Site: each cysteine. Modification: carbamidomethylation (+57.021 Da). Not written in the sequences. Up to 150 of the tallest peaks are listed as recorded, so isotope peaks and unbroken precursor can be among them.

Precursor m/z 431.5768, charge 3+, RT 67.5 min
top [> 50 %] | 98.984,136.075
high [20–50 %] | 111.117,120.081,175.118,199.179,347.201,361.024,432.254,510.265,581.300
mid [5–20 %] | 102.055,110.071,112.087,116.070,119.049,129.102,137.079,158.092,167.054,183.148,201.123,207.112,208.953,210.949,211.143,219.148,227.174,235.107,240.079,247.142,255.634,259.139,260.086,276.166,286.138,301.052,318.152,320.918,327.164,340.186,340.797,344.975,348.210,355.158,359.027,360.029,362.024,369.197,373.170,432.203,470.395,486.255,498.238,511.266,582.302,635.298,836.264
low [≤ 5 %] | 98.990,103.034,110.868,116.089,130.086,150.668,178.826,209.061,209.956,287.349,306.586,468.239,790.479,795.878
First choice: LILSDGLAYATR
Probability correct: 0.99
Alternative assignments: none
Elemental formula: C58H97N15O18
Theoretical neutral mass: 1291.7136 Da
Precursor error: -3.9 ppm
Explained intensity: 42%
Bond coverage: 6 of 11
Protein: Probable cytosol aminopeptidase (pepA, A0A0K2G6Y2)
Location: 357-368
Organism: Nitrospira moscoviensis
Observed mass: 1291.709 Da
Marked peaks:
- 175.118: y1
- 276.166: y2
- 347.201: y3
- 510.265: y4
- 255.634: y4++
- 581.300: y5
- 227.174: b2
- 158.092: y1-NH3
- 259.139: y2-NH3
- 199.179: a2
- 260.086: SDG internal
- 286.138: DGL internal
- 373.170: LSDG internal
- 112.087: R-NH3 immonium
- 136.075: Y immonium
- 137.079: Y immonium isotope
- 511.266: y4 isotope
- 582.302: y5 isotope

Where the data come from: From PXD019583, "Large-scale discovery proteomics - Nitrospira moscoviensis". The sample originates from Nitrospira moscoviensis. Sample conditions: run type: fraction series; strain: M-1; genome: NZ_CP011801.1; material: cells; medium: NOB mineral salts medium with nitrite; setting: membrane bioreactor, steady state; extract: soluble protein fraction, high pH reversed-phase fractionated; fraction: high pH fraction 6. The protease here was trypsin. Run on Q Exactive.